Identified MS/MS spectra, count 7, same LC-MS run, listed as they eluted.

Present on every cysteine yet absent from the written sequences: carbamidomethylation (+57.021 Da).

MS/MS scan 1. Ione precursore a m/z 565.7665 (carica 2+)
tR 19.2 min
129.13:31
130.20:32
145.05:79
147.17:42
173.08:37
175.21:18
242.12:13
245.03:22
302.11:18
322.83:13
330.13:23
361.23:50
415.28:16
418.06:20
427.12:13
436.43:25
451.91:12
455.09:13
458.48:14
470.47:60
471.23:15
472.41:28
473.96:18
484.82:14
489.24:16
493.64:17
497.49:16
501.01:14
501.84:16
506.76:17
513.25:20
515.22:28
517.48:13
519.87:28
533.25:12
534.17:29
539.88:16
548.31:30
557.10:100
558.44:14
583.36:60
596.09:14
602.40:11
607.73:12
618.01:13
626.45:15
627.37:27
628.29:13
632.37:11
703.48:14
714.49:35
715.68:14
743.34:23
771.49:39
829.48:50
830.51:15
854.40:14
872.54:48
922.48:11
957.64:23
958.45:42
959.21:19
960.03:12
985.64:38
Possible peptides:
- TAEDMGTHLR, 0.99
Mods: none
Calculated mass: 1129.5186 Da
Mass error: -0.1 ppm
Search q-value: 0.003
Stretches of unproven order: T1-A2, G6-L9
Fragment matches: y1 175.21, y5 583.36, y6 714.49, y7 829.48, y7^2 415.28, y8 958.45, b2 173.08, b3 302.11, b5 548.31, a2 145.05, precursor-H2O^2 557.10, y6 M+1 715.68, y7 M+1 830.51

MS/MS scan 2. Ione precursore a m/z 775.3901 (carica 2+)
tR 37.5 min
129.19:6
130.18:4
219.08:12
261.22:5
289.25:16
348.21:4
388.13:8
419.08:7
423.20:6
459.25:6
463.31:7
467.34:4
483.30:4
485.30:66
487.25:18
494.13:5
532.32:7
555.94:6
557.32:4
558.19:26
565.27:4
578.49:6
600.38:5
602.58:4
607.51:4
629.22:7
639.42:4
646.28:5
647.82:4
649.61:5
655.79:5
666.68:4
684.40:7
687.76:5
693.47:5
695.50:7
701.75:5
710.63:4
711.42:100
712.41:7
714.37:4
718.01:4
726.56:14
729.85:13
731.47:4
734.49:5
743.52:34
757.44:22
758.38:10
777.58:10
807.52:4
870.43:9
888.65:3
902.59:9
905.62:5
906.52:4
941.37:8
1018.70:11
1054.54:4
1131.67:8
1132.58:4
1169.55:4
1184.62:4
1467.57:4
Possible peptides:
- M[+15.9949]AEALIQKADAMGGK, 0.99
Mods: oxidation on M1
Calculated mass: 1548.7640 Da
Mass error: +1.1 ppm
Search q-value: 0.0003
Stretches of unproven order: M1-A2, K8-A9, A11-M12, G13-K15
Fragment matches: y3 261.22, y5 463.31, y6 578.49, y8 777.58, y9 905.62, y10 1018.70, y11 1131.67, b2 219.08, b3 348.21, b4 419.08, b5 532.32, b9^2 487.25, y1-H2O 129.19, y12-H2O 1184.62, y11 M+1 1132.58

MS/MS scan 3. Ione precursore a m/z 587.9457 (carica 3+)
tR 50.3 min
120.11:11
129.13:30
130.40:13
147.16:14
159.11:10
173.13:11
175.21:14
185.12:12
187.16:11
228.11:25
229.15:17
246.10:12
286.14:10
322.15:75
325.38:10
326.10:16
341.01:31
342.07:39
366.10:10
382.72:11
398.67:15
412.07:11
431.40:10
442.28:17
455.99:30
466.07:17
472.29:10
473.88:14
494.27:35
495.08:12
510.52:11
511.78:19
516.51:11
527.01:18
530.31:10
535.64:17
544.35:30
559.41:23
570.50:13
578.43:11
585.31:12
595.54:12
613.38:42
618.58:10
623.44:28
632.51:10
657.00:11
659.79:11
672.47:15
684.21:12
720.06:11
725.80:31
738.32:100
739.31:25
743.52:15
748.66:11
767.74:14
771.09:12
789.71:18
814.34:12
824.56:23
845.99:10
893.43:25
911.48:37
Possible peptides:
- LSHQFPGGSIDEGDFR, 0.99
Mods: none
Calculated mass: 1760.8118 Da
Mass error: +2.0 ppm
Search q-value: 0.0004
Stretches of unproven order: L1-F5, G13-D14
Fragment matches: y1 175.21, y2 322.15, y4 494.27, y5 623.44, y6 738.32, y10^2 527.01, b5 613.38, b8 824.56, b9 911.48, b9^2 455.99, b11^2 570.50, a2 173.13, imm F 120.11, y4 M+1 495.08, y6 M+1 739.31

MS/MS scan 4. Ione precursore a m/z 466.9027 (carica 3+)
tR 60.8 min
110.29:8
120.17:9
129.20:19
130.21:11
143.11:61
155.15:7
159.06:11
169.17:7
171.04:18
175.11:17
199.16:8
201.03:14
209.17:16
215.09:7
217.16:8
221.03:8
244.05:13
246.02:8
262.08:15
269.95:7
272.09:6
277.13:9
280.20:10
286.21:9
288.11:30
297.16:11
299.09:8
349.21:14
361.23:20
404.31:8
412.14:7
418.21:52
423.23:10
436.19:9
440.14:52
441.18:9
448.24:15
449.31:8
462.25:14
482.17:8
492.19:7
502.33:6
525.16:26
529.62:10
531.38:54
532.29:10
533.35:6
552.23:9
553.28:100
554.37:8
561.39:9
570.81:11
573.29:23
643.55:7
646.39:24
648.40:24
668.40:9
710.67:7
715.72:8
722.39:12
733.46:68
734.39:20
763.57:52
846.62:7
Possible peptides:
- HAACLLSDIGWR, 0.99
Mods: only the fixed ones
Calculated mass: 1397.6874 Da
Mass error: -0.8 ppm
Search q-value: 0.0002
Stretches of unproven order: H1-A2
Fragment matches: y1 175.11, y2 361.23, y3 418.21, y4 531.38, y5 646.39, y6 733.46, y7 846.62, b2 209.17, b3 280.20, b4 440.14, b5 553.28, b5^2 277.13, b6-H2O 648.40, imm W 159.06, b4 M+1 441.18, y4 M+1 532.29, b5 M+1 554.37, y6 M+1 734.39

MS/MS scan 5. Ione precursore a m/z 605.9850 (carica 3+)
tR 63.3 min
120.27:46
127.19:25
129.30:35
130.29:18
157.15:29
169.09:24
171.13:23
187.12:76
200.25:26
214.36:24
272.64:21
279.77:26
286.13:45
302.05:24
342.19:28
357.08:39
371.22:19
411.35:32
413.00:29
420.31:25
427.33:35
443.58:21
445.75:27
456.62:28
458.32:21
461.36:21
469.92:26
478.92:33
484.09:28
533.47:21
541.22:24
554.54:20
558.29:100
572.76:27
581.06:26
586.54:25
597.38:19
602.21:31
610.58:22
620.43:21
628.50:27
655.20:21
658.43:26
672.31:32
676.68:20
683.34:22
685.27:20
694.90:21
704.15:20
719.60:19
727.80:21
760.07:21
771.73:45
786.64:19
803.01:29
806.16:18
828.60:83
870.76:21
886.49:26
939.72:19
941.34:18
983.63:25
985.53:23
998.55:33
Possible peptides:
- GEVAVISGFQGVNPQTGR, 0.99
Mods: none
Calculated mass: 1814.9275 Da
Mass error: +3.1 ppm
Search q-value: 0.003
Stretches of unproven order: G1-E2, V5-S7, G8-F9, G11-V12, Q15-R18
Fragment matches: y4 461.36, y5 558.29, y5^2 279.77, y6 672.31, y8 828.60, y9^2 478.92, y11^2 581.06, b2 187.12, b3 286.13, b4 357.08, y1-H2O 157.15, b2-H2O 169.09, imm F 120.27

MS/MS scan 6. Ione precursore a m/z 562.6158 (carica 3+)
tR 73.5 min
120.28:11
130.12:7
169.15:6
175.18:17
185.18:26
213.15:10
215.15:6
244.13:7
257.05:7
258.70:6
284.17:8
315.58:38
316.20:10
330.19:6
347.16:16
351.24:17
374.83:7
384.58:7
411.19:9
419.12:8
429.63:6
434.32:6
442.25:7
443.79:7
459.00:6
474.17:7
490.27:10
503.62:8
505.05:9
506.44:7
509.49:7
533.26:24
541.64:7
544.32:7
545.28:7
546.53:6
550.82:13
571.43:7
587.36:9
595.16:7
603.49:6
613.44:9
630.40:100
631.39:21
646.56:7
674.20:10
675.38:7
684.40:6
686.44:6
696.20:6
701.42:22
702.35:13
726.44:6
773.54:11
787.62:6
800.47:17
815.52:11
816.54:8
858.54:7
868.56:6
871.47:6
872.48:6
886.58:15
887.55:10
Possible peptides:
- LVALCEEAVAPWGDR, 0.99
Mods: only the fixed ones
Calculated mass: 1684.8243 Da
Mass error: +0.8 ppm
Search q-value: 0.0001
Stretches of unproven order: L1-V2, L4-E6, G13-D14
Fragment matches: y1 175.18, y3 347.16, y4 533.26, y5 630.40, y5^2 315.58, y6 701.42, y6^2 351.24, y7 800.47, y8 871.47, b2 213.15, b3 284.17, b6 686.44, b7 815.52, b8 886.58, b8^2 443.79, y3-NH3 330.19, y6-NH3 684.40, a2 185.18, y5 M+1 631.39, y6 M+1 702.35, b8 M+1 887.55

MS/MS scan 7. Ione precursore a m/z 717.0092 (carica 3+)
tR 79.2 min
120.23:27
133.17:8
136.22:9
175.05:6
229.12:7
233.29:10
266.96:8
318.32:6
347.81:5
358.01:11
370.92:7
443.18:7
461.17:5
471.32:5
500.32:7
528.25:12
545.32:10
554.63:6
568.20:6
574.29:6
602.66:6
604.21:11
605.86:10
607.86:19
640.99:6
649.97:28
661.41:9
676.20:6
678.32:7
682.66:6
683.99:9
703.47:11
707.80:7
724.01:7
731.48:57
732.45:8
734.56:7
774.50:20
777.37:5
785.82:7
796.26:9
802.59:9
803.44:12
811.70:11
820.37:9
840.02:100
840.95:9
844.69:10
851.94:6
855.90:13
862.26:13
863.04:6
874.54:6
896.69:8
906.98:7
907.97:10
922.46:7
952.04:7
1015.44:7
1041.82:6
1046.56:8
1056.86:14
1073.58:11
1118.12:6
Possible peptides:
- [-17.0265]-QVFIGCPASVADQDAFERR, 0.99
Mods: cyclisation to pyroglutamate on the N-terminus
Calculated mass: 2148.0058 Da
Mass error: -0.0 ppm
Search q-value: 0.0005
Stretches of unproven order: Q1-F3, P7-S9, V10-D14, A15-R18
Fragment matches: y1 175.05, y5 678.32, y10^2 604.21, y13^2 731.48, y14^2 811.70, y15^2 840.02, y16^2 896.69, b3 358.01, b4 471.32, b5 528.25, y5-NH3 661.41, y9-H2O^2 545.32, y14-H2O^2 802.59, b12-H2O^2 605.86, a5 500.32, imm F 120.23

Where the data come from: Species of origin: Methylorubrum extorquens PA1. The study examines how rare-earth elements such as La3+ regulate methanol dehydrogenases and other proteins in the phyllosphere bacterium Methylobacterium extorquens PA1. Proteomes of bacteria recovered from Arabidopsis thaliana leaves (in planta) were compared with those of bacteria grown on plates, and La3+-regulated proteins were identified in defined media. Sample details: strain: PA1; material: bacterial cells. For digestion, trypsin was used. Acquisition details: instrument Orbitrap Fusion, fragmentation HCD. Fragment m/z values are accurate only to about 0.5.